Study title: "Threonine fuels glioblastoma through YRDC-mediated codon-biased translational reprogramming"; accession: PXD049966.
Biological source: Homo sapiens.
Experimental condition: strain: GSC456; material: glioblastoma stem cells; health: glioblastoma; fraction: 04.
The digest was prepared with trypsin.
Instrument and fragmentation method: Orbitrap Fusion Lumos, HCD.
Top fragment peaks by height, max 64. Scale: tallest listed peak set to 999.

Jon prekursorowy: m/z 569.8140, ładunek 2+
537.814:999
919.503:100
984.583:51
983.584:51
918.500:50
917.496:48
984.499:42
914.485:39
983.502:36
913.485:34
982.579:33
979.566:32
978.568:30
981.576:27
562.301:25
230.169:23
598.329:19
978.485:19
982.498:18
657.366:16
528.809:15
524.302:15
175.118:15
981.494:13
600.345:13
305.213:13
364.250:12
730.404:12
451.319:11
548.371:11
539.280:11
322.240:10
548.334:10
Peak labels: {"175.118": "y1", "600.345": "y6", "539.280": "b2", "730.404": "b5-CH4SO", "537.814": "p-CH4SO²⁺", "305.213": "whole tag"}
Suggested sequence: [TMTpro]-M[Oxidation]SAPSLGR (90%)
Theoretical neutral mass: 1137.6137 Da; Explained intensity: 57%; Cleavages seen: 2 of 7; Taxon: Homo sapiens; Observed mass: 1137.613 Da